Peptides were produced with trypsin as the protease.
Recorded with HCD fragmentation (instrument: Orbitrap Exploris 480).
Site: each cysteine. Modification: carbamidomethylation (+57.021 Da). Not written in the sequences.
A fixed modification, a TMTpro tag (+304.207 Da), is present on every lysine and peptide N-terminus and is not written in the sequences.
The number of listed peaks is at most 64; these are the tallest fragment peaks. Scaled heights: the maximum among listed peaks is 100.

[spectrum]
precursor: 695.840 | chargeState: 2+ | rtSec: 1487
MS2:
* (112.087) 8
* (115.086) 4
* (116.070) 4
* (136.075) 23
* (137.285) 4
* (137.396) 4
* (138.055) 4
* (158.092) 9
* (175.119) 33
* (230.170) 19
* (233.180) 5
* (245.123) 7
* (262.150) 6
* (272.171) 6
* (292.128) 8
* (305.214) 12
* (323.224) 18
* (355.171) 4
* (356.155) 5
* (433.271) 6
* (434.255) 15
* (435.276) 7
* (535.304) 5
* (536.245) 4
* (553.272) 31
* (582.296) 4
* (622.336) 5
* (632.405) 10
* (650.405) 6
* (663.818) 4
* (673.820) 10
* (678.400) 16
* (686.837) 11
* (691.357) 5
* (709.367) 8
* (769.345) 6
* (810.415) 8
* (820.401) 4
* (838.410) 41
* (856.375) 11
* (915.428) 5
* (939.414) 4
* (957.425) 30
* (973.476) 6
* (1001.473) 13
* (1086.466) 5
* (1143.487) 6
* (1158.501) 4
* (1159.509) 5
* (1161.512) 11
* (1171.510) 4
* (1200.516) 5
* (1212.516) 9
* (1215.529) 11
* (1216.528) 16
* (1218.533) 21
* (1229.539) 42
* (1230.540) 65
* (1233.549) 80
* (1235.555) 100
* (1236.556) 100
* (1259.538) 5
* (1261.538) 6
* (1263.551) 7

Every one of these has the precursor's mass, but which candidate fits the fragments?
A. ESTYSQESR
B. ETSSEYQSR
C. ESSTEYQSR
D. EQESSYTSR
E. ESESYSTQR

B
Ion matches (b and y): 6 for A, 12 for B, 8 for C, 5 for D and 3 for E.

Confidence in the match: 0.99
Assigned peaks:
y_1 175.119
y_2 262.150
y_4 553.272
y_6 769.345
y_7 856.375
y_8 957.425
b_1 434.255
b_2 535.304
b_3 622.336
b_4 709.367
b_5 838.410
b_6 1001.473
y_1-NH3 158.092
y_2-NH3 245.123
y_4-NH3 536.245
y_8-H2O 939.414
b_4-H2O 691.357
b_5-H2O 820.401
a_5 810.415
a_6 973.476
precursor-H2O++ 686.837
imm R-NH3 112.087
imm Y 136.075
intact tag 305.214